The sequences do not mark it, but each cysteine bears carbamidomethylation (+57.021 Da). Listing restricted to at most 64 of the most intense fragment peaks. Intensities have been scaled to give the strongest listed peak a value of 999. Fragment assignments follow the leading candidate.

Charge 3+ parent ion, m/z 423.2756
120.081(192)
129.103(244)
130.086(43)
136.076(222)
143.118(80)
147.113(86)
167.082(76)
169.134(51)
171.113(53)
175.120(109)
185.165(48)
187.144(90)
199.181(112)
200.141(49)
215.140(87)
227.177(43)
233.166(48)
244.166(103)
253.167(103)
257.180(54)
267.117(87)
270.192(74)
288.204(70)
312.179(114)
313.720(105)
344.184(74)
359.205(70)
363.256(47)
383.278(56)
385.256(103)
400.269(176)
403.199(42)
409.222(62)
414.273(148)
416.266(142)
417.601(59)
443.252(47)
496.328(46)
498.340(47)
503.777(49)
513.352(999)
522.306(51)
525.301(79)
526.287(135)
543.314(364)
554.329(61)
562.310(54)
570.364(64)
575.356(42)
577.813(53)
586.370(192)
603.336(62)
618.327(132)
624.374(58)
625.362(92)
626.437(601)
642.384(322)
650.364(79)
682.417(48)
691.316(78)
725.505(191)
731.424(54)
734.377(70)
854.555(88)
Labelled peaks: 129.103 [y1-H2O] | 130.086 [y1-NH3] | 147.113 [y1] | 187.144 [int TL-CO] | 199.181 [int IL-CO] | 200.141 [b2] | 215.140 [int TL] | 227.177 [int IL] | 244.166 [y2] | 257.180 [y4²⁺] | 270.192 [int LR] | 313.720 [y5²⁺] | 344.184 [int TLE] | 363.256 [y6²⁺] | 383.278 [int ILR] | 400.269 [y3] | 414.273 [b4] | 417.601 [prec-NH3³⁺] | 443.252 [int TLEV] | 496.328 [y4-NH3] | 513.352 [y4] | 525.301 [b5-H2O] | 526.287 [b5-NH3] | 543.314 [b5] | 570.364 [y10²⁺] | 624.374 [b6-H2O] | 625.362 [b6-NH3] | 626.437 [y5] | 642.384 [b6] | 725.505 [y6] | 854.555 [y7]
ID: KATLEVILRPK
How sure: 99%
Calculated monoisotopic mass: 1266.8024 Da; Matched intensity: 63%; Cleavages seen: 9 of 10; Protein: Exosome complex component RRP46 (EXOSC5, Q9NQT4); Location: 73-83; Species: Homo sapiens; Observed mass: 1266.805 Da; Order taken from the database: T3-L4

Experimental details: Species: Homo sapiens. Fragmentation type: HCD.